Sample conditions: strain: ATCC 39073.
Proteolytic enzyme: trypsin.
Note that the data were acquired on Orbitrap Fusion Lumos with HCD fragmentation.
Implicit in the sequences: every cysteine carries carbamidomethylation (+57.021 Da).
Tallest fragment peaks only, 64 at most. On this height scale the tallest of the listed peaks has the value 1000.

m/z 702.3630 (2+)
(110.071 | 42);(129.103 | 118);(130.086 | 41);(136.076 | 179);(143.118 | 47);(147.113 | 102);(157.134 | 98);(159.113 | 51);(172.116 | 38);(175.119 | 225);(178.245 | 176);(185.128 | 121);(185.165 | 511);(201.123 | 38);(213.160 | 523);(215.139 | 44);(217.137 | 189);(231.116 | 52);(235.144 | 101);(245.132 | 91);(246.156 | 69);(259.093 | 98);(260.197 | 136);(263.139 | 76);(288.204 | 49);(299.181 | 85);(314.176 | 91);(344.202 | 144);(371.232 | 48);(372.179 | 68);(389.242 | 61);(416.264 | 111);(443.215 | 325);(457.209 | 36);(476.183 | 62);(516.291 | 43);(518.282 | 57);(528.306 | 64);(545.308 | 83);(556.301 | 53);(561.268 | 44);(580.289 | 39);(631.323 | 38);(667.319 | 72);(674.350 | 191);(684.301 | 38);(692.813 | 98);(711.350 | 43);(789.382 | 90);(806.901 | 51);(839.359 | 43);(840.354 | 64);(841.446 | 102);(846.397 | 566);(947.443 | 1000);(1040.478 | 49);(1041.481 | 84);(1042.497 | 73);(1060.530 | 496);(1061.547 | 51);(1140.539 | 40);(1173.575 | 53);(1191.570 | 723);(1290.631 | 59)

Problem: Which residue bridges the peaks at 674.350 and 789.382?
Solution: Taking the difference yields 115.032, in agreement with aspartate (D), residue mass 115.027.

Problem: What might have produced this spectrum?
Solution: IVMLTGDEEAVAR (very high)

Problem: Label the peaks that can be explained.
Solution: 947.443 is y9 | 1191.570 is y11 | 846.397 is y8 | 213.160 is b2 | 185.165 is a2 | 1060.530 is y10 | 175.119 is y1 | 674.350 is y6 | 217.137 is internal ML-28 | 344.202 is b3 | 416.264 is y4 | 259.093 is internal EE | 245.132 is internal ML | 789.382 is y7 | 1041.481 is b10-18 | 545.308 is y5 | 246.156 is y2 | 1290.631 is y12 | 1173.575 is y11-18 | 231.116 is internal VM | 215.139 is internal LT

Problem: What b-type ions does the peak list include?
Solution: b2 and b3.

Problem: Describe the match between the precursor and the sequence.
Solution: m/z calculated: 702.3636. Resulting error: -0.8 ppm.